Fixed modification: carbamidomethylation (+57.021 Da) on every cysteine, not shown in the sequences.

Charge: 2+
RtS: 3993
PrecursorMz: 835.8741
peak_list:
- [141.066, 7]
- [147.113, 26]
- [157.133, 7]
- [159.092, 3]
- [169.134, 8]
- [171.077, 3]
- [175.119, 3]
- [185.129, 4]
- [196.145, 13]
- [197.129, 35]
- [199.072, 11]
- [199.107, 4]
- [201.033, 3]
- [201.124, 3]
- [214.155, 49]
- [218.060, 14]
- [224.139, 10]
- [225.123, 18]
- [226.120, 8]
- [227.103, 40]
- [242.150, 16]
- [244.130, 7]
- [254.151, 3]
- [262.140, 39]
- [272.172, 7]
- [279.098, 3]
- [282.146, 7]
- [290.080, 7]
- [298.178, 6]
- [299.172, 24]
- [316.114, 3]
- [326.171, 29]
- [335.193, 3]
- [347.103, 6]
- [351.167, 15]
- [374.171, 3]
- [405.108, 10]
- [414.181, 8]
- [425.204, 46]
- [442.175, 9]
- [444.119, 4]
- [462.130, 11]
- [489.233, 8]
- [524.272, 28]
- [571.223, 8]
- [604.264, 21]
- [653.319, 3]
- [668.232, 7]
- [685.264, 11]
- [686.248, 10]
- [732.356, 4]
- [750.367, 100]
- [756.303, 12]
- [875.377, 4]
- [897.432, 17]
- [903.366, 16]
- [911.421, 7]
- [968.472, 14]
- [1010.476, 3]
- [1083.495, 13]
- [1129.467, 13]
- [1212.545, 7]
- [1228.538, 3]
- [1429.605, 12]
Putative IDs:
- QLGCEDAFPEVYDK, firm, 99%
Modified residues: only the fixed ones
Mass error: +2.5 ppm
Backbone bonds with an ion: 12 of 13
Protein match: Delta(24)-sterol reductase (DHCR24, A0A9L0SHN5)
Organism: Equus caballus
Precursor neutral mass: 1669.734 Da
What each peak is: 147.113 y(1), 199.107 int PE-CO, 214.155 a(2), 218.060 int GC, 224.139 b(2)-H2O, 225.123 b(2)-NH3, 227.103 int PE, 242.150 b(2), 244.130 y(2)-H2O, 262.140 y(2), 279.098 int YD, 282.146 b(3)-NH3, 290.080 int CE, 299.172 b(3), 316.114 int EDA, 326.171 int PEV, 347.103 int GCE, 374.171 int FPE, 405.108 int CED, 425.204 y(3), 442.175 b(4)-NH3, 462.130 int GCED, 489.233 int PEVY, 524.272 y(4), 571.223 b(5)-NH3, 604.264 int PEVYD, 653.319 y(5), 685.264 b(6)-H2O, 686.248 b(6)-NH3, 732.356 y(6)-H2O, 750.367 y(6), 756.303 b(7)-H2O, 897.432 y(7), 903.366 b(8)-H2O, 968.472 y(8), 1083.495 y(9), 1129.467 b(10)-H2O, 1212.545 y(10), 1228.538 b(11)-H2O, 1429.605 y(12)

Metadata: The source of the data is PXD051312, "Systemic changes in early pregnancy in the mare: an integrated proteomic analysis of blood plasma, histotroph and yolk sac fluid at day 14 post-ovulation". Origin (species): Equus caballus. Peptides were produced with trypsin as the protease. Precursor fragmentation: HCD.